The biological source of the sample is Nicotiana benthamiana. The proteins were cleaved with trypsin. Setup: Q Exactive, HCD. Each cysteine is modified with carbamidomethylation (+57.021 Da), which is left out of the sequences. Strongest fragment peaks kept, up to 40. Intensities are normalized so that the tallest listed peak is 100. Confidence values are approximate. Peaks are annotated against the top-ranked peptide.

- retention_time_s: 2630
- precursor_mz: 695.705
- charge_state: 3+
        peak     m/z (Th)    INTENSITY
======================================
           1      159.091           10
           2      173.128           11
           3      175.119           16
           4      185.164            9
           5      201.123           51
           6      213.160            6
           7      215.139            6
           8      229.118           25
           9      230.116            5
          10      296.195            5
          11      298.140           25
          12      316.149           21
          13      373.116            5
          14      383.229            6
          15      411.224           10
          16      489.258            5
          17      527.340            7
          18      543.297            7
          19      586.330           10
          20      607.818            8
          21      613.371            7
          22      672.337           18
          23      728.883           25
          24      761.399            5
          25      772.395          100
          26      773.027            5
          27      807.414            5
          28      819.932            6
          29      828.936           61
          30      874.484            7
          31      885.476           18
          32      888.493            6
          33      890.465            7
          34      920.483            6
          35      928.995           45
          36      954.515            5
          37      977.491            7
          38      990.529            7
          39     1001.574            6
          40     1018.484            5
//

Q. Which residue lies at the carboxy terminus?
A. R, arginine.

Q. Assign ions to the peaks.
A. 175.119 = y1 +R; 527.340 = y4 +PVR; 874.484 = y7 +FAE; 543.297 = y9++ +NP; 607.818 = y10++ +E; 672.337 = y11++ +E; 728.883 = y12++ +L; 772.395 = y13++ +S; 828.936 = y14++ +L; 885.476 = y15++ +L; 928.995 = y16++ +S; 229.118 = b2 +DL; 316.149 = b3 +S; 954.515 = y8-NH3; 819.932 = y14-H2O++; 920.483 = y16-NH3++; 298.140 = b3-H2O; 411.224 = b4-H2O; 201.123 = a2

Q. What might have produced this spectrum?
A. DLSLLSLEENPFAEPVRR (0.99)

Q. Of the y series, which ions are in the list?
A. y1, y4, y7, y9, y10, y11, y12, y13, y14, y15 and y16.

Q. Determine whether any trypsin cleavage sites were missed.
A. Missed sites: 1, after R17.

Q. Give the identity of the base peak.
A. The peak at m/z 772.395 is assigned to y13++, which represents the last 13 residues (SLEENPFAEPVRR), charge 2+.

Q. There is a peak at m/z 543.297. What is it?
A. Ion: y9++. m/z: 543.297. Corresponds to the last 9 residues (NPFAEPVRR), charge 2+.